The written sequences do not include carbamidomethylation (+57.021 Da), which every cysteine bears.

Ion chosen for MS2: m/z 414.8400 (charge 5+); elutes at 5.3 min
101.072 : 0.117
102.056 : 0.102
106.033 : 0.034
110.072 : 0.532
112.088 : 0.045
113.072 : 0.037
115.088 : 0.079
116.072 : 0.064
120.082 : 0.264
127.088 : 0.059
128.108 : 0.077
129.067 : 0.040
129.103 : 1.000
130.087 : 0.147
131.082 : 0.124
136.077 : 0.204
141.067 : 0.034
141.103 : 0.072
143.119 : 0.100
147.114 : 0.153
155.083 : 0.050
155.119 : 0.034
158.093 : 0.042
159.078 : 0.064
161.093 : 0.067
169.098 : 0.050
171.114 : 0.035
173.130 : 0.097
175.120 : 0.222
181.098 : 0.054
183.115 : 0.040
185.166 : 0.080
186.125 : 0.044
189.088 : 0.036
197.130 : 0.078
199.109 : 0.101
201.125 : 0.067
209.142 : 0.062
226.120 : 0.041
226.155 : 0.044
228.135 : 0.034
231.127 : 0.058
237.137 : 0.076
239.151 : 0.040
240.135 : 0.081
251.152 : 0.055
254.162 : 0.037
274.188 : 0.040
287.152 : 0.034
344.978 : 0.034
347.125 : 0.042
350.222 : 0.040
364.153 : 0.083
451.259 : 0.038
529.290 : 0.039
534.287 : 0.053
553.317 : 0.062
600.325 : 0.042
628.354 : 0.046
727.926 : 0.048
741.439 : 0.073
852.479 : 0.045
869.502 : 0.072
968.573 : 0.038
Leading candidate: VTSAQKHVLHVQLNRPNK isolated at M+1 (probable, 90%)
Share of listed intensity explained: 47%; Residues whose order the peaks leave open: V1-T2, S3-K6, H7-L9, N14-P16
Assignments: [(147.11, "y1 +K"), (131.08, "y2^2+ +N"), (628.35, "y5 +NRP"), (741.44, "y6 +L"), (869.50, "y7 +Q"), (968.57, "y8 +V"), (553.32, "y9^2+ +H"), (727.93, "y12^2+ +HVL"), (201.13, "b2 +VT"), (129.10, "y1-H2O"), (130.09, "y1-NH3"), (852.48, "y7-NH3"), (183.12, "b2-H2O"), (173.13, "a2"), (350.22, "int. HVL"), (101.07, "Imm-Q"), (110.07, "Imm-H"), (112.09, "Imm-R-NH3")]

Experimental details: Organism of origin: Homo sapiens. The sample was digested using trypsin. Fragmentation | HCD.